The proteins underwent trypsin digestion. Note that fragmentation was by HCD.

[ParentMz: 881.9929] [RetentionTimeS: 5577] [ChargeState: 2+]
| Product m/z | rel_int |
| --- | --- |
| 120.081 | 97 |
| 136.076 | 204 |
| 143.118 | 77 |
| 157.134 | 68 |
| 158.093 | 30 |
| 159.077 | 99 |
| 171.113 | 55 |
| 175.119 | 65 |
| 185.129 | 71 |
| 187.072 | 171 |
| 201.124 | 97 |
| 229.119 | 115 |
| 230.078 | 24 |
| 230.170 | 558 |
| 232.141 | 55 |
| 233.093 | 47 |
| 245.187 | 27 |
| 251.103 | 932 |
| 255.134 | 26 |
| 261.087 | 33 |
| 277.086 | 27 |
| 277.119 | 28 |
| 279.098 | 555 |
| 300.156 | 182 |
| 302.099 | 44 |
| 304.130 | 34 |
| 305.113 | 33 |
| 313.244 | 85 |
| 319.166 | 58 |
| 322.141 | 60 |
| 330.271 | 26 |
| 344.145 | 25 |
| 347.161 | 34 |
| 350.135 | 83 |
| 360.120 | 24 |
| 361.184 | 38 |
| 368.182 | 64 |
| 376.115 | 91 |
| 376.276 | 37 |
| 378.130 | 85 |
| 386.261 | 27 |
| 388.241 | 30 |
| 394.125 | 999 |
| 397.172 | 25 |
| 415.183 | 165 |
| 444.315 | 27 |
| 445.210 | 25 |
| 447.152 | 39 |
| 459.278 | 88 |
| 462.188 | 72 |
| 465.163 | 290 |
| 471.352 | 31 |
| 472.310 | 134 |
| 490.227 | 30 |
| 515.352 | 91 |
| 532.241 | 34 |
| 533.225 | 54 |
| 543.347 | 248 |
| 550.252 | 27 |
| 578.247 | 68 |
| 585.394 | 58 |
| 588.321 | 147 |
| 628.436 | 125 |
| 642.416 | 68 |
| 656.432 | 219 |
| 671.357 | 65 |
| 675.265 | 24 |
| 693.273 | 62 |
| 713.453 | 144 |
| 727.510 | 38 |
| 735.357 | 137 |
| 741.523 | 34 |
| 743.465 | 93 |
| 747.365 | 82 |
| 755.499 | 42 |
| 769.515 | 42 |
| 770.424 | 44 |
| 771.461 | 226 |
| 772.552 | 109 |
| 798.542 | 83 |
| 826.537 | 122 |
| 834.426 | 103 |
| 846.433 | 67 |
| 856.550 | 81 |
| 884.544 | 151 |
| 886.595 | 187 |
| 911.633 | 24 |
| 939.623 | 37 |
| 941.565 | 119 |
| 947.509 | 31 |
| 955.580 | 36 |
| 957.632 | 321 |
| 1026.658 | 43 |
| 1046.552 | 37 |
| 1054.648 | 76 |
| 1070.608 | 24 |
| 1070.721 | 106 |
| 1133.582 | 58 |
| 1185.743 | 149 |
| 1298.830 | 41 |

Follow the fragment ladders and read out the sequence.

The precursor ion (m/z 881.9929, charge 2+) has a neutral mass of 1761.971 Da.

y ladder from the C-terminus, baseline water + proton = 19.018:
y2 245.187: +226.169 = a mass that would fit L/I + L/I
y(n) 772.552: +527.365 = a gap, left open
y(n) 886.595: +114.043 = N
y(n) 957.632: +71.037 = A
y(n) 1070.721: +113.089 = L/I
y(n) 1185.743: +115.022 = D
y(n) 1298.830: +113.087 = L/I
Subtract the last y ion from the whole peptide (MH+): 464.15 = a gap, left open

b series, read from the N-terminus, starting from a proton (1.007):
b2 279.098: +278.091 = possibly D + Y, or F + M, or M + M(+15.99) (order not shown)
b3 394.125: +115.027 = D
b4 465.163: +71.038 = A
b5 578.247: +113.084 = L/I
b6 693.273: +115.026 = D

That gives [278.091]DALDLAN[527.365][226.169]; these steps do not settle the rest. L = Leu or Ile.

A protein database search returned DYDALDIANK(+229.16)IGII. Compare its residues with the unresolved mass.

DY weighs 278.090, for the gap of 278.091.
K(+229.16)IG weighs 527.363, for the gap of 527.365.
II weighs 226.168, for the gap of 226.169.
Peptide mass: 1761.972 Da (calculated).

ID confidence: almost certain, 99%
Peak assignments: 394.125 = b3, 251.103 = a2, 230.170 = cleaved tag, 279.098 = b2, 957.632 = y7, 465.163 = b4, 543.347 = int ANK(+229.16), 656.432 = int IANK(+229.16), 136.076 = immonium Y, 886.595 = y6, 300.156 = int DAL, 415.183 = int DALD, 1185.743 = y9, 772.552 = y5, 1070.721 = y8, 376.115 = b3-18, 350.135 = int YDA, 642.416 = int NK(+229.16)IG, 578.247 = b5, 693.273 = b6, 585.394 = int NK(+229.16)I, 1298.830 = y10, 447.152 = b4-18, 261.087 = b2-18, 550.252 = a5, 245.187 = y2, 675.265 = b6-18